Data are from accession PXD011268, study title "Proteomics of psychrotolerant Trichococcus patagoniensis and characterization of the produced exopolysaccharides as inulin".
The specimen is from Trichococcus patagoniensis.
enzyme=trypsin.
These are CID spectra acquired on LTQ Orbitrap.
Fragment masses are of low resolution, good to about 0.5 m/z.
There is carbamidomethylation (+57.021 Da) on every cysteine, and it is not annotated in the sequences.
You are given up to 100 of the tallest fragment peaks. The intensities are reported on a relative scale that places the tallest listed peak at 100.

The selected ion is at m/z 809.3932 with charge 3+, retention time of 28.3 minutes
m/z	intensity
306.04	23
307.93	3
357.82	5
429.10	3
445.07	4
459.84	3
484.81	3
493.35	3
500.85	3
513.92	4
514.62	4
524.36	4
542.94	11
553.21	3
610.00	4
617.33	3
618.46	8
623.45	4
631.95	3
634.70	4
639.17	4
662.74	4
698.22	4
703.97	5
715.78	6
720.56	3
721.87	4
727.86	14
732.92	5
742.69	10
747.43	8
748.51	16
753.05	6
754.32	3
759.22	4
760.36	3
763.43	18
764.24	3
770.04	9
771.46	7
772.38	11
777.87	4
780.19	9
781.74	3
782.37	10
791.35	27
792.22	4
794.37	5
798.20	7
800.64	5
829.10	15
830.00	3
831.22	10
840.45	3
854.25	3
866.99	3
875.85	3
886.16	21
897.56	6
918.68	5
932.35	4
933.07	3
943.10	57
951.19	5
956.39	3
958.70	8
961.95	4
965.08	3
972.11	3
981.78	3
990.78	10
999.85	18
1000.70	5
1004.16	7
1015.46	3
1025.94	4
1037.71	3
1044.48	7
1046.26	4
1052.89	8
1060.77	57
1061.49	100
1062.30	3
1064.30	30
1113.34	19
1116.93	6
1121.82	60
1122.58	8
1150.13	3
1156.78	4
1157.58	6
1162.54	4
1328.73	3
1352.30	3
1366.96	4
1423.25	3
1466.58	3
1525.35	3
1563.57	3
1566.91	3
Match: IADEINNMAAQAHDGKLAAADMR
Probability: 99%
PTMs: none | Formula: C99H164N32O35S2 | Monoisotopic mass: 2425.1478 Da | Error: +4.1 ppm | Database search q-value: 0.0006 | Taxon: Trichococcus patagoniensis | Neutral mass: 2425.158 Da
Annotated peaks:
m/z 1061.49: b21^2
m/z 1121.82: y21^2
m/z 943.10: y18^2
m/z 1064.30: y20^2
m/z 306.04: y2
m/z 886.16: y17^2
m/z 763.43: y15^2
m/z 999.85: y19^2
m/z 829.10: y16^2
m/z 727.86: y14^2
m/z 990.78: y19-18^2 or y19-17^2
m/z 831.22: b16-18^2
m/z 770.04: b7
m/z 747.43: y7
m/z 639.17: b6-17
m/z 840.45: b16^2
m/z 429.10: b4